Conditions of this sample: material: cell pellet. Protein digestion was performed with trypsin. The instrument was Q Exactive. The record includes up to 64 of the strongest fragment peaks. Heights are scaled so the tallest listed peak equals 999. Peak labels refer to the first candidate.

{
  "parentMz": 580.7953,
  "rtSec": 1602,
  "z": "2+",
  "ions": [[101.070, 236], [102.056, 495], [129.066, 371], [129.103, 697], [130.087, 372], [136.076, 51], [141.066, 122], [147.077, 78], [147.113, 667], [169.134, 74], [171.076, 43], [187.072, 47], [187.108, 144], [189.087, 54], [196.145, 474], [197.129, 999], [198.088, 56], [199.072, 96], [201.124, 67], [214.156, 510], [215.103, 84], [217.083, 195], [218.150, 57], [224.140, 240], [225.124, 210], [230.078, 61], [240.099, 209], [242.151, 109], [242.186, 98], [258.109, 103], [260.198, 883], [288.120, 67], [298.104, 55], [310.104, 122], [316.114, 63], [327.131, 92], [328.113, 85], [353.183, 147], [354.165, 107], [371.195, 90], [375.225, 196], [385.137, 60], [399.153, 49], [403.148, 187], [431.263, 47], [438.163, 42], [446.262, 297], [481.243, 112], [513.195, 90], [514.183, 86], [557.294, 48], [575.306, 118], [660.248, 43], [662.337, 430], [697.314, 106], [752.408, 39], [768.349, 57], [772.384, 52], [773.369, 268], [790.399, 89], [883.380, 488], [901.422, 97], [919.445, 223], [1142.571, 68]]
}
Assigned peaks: [(147.11, "y1"), (260.20, "y2"), (375.23, "y3"), (446.26, "y4"), (575.31, "y5"), (662.34, "y6"), (790.40, "y7"), (919.45, "y8"), (242.15, "b2"), (371.20, "b3"), (129.10, "y1-18"), (130.09, "y1-17"), (242.19, "y2-18"), (557.29, "y5-18"), (772.38, "y7-18"), (773.37, "y7-17"), (901.42, "y8-18"), (224.14, "b2-18"), (225.12, "b2-17"), (353.18, "b3-18"), (354.17, "b3-17"), (481.24, "b4-18"), (697.31, "b6-18"), (768.35, "b7-18"), (883.38, "b8-18"), (101.07, "a1"), (214.16, "a2"), (187.07, "int. AD"), (189.09, "int. SE-28"), (199.07, "int. SE-18"), (217.08, "int. SE"), (240.10, "int. EQ-18"), (258.11, "int. EQ"), (288.12, "int. SEA"), (298.10, "int. EAD-18"), (316.11, "int. EAD"), (403.15, "int. SEAD"), (102.06, "immonium E")]
Putative IDs:
1. QLEQSEADLK | 99%
Molecular formula: C48H81N13O20
Calculated monoisotopic mass: 1159.5721 Da
Protein match: Peptide chain release factor 1 (prfA, A0A0B7H235)
Position in protein: 88-97
Measured neutral mass: 1159.576 Da